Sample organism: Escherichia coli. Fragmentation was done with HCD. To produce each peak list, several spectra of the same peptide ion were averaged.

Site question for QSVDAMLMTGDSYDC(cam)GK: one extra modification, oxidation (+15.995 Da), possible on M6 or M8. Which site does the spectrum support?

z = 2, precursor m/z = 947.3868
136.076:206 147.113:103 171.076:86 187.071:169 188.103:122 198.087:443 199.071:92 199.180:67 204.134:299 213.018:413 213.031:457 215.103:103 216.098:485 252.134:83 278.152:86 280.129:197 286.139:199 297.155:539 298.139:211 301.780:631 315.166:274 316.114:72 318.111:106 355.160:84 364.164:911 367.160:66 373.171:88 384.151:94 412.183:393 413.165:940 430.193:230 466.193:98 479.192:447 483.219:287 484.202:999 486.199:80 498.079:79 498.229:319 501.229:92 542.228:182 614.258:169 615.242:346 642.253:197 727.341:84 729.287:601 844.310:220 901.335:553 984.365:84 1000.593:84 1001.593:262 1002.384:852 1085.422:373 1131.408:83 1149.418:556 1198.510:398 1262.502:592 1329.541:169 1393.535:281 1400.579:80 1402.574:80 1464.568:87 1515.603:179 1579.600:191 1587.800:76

M8 accounts for y10+ at 1149.418 and y11+ at 1262.502, which M6 cannot do. The modification is assigned to M8: QSVDAMLM(ox)TGDSYDC(cam)GK.

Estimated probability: 99%
Fragment annotation: 147.113 = y1+ | 204.134 = y2+ | 364.164 = y3+ | 479.192 = y4+ | 642.253 = y5+ | 729.287 = y6+ | 844.310 = y7+ | 901.335 = y8+ | 1002.384 = y9+ | 1149.418 = y10+ | 1262.502 = y11+ | 1393.535 = y12+ | 1464.568 = y13+ | 1579.600 = y14+ | 216.098 = b2+ | 315.166 = b3+ | 430.193 = b4+ | 501.229 = b5+ | 984.365 = y9-H2O+ | 1085.422 = y10-CH4SO+ | 1131.408 = y10-H2O+ | 1198.510 = y11-CH4SO+ | 1329.541 = y12-CH4SO+ | 1400.579 = y13-CH4SO+ | 1515.603 = y14-CH4SO+ | 198.087 = b2-H2O+ | 199.071 = b2-NH3+ | 297.155 = b3-H2O+ | 298.139 = b3-NH3+ | 412.183 = b4-H2O+ | 413.165 = b4-NH3+ | 483.219 = b5-H2O+ | 484.202 = b5-NH3+ | 614.258 = b6-H2O+ | 615.242 = b6-NH3+ | 727.341 = b7-H2O+ | 188.103 = a2+ | 187.071 = DA internal | 215.103 = VD internal | 286.139 = VDA internal | 318.111 = DAM internal | 373.171 = SVDA internal | 136.076 = Imm-Y